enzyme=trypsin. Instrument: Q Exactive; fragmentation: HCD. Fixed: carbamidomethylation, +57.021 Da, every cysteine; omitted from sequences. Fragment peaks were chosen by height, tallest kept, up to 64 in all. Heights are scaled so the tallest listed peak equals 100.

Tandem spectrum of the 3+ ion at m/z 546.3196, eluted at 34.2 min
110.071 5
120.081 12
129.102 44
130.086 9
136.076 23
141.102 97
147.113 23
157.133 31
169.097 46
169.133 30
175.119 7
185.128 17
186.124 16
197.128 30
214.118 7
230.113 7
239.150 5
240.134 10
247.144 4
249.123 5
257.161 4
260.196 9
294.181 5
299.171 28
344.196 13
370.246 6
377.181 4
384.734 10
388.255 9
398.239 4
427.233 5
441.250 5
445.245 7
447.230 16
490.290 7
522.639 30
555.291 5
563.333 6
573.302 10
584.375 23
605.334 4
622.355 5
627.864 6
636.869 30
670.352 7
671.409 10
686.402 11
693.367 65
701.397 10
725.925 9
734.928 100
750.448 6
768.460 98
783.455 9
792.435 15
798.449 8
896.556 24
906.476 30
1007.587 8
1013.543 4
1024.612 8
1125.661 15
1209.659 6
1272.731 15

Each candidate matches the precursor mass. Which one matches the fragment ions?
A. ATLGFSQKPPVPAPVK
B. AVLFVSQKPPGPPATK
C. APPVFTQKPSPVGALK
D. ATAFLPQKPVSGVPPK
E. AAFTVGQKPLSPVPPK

Answer: C

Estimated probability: 0.99
Fragment ions: {"120.08": "imm. F", "129.10": "y1-H2O", "130.09": "y1-NH3", "141.10": "a2", "147.11": "y1", "157.13": "internal AL-CO", "169.10": "b2", "169.13": "internal PV-CO", "185.13": "internal AL", "197.13": "internal PV", "230.11": "internal TQ", "247.14": "internal VF", "249.12": "internal FT", "257.16": "internal QK", "260.20": "y2", "294.18": "internal PPV", "344.20": "internal PVF", "370.25": "y4-H2O", "377.18": "internal FTQ", "384.73": "y8(2+)", "388.26": "y4", "441.25": "internal PPVF", "445.25": "internal PVFT", "490.29": "y14(3+)", "522.64": "y15(3+)", "563.33": "y11(2+)", "573.30": "internal PVFTQ", "584.38": "y6", "627.86": "y12-H2O(2+)", "636.87": "y12(2+)", "670.35": "internal PPVFTQ", "671.41": "y7", "686.40": "y13(2+)", "701.40": "internal PVFTQK", "725.93": "y14-H2O(2+)", "734.93": "y14(2+)", "750.45": "y8-H2O", "768.46": "y8", "783.46": "y15(2+)", "896.56": "y9", "1007.59": "y10-NH3", "1024.61": "y10", "1125.66": "y11", "1272.73": "y12"}